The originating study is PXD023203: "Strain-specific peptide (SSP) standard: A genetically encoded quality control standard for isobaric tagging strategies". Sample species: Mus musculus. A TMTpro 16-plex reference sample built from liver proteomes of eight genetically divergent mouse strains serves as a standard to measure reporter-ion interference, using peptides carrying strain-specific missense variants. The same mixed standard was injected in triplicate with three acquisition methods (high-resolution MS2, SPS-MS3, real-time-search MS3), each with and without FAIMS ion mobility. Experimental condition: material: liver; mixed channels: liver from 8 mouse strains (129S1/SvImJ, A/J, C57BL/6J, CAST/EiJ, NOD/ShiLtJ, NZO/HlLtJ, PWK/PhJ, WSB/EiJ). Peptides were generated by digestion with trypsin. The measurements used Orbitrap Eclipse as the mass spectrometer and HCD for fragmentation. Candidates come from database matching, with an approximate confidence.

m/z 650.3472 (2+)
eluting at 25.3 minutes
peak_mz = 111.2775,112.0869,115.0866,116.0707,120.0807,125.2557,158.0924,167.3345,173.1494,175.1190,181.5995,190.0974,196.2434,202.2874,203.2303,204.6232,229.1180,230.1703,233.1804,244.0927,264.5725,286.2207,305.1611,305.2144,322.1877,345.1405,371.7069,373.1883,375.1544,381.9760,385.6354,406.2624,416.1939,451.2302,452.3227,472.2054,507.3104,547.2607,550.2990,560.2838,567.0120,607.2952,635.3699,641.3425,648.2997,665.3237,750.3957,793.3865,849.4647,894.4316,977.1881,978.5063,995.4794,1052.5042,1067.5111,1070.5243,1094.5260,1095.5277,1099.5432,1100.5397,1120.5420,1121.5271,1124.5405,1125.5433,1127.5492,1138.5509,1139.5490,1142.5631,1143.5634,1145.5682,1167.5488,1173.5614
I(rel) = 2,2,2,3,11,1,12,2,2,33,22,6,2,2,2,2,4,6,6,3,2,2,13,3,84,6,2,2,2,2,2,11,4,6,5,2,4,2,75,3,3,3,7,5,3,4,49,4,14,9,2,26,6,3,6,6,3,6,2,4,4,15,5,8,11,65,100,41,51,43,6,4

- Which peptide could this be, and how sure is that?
  [TMTpro]-TTQDVEFR (99%)

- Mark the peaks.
  175.1190 y1; 322.1877 y2; 451.2302 y3; 550.2990 y4; 665.3237 y5; 793.3865 y6; 894.4316 y7; 406.2624 b1; 507.3104 b2; 635.3699 b3; 750.3957 b4; 849.4647 b5; 978.5063 b6; 158.0924 y1-NH3; 305.1611 y2-NH3; 648.2997 y5-NH3; 641.3425 p-H2O(2+); 229.1180 VE internal; 244.0927 QD internal; 345.1405 TQD internal; 472.2054 QDVE internal; 112.0869 imm(R-NH3); 120.0807 imm(F); 305.2144 whole tag

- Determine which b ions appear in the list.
  b1, b2, b3, b4, b5 and b6.